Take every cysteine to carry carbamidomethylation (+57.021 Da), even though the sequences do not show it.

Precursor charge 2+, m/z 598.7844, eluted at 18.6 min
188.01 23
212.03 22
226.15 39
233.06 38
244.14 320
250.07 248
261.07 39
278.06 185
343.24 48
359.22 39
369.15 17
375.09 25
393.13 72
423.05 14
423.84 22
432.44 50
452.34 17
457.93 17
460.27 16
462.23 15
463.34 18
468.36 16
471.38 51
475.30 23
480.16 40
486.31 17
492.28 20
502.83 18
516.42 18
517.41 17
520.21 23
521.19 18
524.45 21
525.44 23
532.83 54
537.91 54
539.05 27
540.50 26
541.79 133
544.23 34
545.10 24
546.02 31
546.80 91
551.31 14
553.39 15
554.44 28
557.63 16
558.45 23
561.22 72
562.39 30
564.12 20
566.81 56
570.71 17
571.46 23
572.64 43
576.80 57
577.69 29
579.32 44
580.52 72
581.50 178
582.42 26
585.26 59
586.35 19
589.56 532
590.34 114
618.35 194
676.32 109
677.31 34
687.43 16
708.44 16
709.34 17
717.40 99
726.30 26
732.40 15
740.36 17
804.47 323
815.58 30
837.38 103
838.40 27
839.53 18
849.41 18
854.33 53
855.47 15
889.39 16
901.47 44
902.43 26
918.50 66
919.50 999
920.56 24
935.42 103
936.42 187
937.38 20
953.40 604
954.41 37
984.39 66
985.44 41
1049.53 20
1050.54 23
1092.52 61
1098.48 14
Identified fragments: y(2) = 244.14; y(3) = 343.24; y(4) = 471.38; y(5) = 618.35; y(6) = 717.40; y(6) 2+ = 359.22; y(7) = 804.47; y(8) = 919.50; y(9) 2+ = 541.79; b(2) = 278.06; b(3) = 393.13; b(4) = 480.16; b(5) = 579.32; b(6) = 726.30; b(7) = 854.33; b(8) = 953.40; b(9) = 1050.54; y(2)-H2O = 226.15; y(8)-H2O = 901.47; b(2)-NH3 = 261.07; b(3)-H2O = 375.09; b(5)-H2O = 561.22; b(7)-NH3 = 837.38; b(8)-H2O = 935.42; b(8)-NH3 = 936.42; a(2) = 250.07; precursor-H2O 2+ = 589.56; b(5)-H2O iso1 = 562.39; b(7)-NH3 iso1 = 838.40; b(7) iso1 = 855.47; y(8) iso1 = 920.56; b(8)-NH3 iso1 = 937.38; b(8) iso1 = 954.41
Peptide matches:
1. NYDSVM[Oxidation]QVPK 99%
Chemical formula: C51H81N13O18S
Matched intensity: 68%
Bonds covered: 9 of 9
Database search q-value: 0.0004
Protein match: Large ribosomal subunit protein uL5 (rplE, P12877)
Observed mass: 1195.554 Da

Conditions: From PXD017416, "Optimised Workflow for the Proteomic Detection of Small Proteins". This sample is of Bacillus subtilis subsp. subtilis str. 168 origin. Sample details: strain: 168 trp+; material: cells (intracellular proteins); extract: Lys-C digest; method: LTQ Orbitrap Elite, CID. Fragmentation | CID. Fragment masses are of low resolution, good to about 0.5 m/z.